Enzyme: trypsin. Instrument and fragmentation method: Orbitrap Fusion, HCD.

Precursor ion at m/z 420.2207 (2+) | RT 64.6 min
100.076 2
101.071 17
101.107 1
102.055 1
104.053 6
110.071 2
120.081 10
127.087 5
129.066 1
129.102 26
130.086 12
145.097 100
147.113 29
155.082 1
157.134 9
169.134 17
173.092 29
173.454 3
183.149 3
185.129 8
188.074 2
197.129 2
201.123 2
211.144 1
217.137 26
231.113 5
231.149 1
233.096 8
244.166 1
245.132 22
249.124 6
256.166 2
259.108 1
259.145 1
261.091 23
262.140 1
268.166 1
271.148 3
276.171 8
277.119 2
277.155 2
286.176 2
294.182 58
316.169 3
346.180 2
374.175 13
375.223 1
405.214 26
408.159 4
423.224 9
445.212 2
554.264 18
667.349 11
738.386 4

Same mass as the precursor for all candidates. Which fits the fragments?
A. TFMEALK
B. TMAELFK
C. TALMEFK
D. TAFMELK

TALMEFK, choice C.

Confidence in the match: confident, 99%
Assignments: 147.113 y1; 294.182 y2; 423.224 y3; 554.264 y4; 667.349 y5; 738.386 y6; 173.092 b2; 286.176 b3; 129.102 y1-H2O; 130.086 y1-NH3; 276.171 y2-H2O; 277.155 y2-NH3; 405.214 y3-H2O; 155.082 b2-H2O; 268.166 b3-H2O; 145.097 a2; 157.134 int AL-CO; 185.129 int AL; 217.137 int LM-CO; 233.096 int ME-CO; 245.132 int LM; 249.124 int EF-CO; 259.108 int EF-H2O; 261.091 int ME; 277.119 int EF; 316.169 int ALM; 374.175 int LME; 408.159 int MEF; 445.212 int ALME; 101.107 imm. K; 102.055 imm. E; 104.053 imm. M; 120.081 imm. F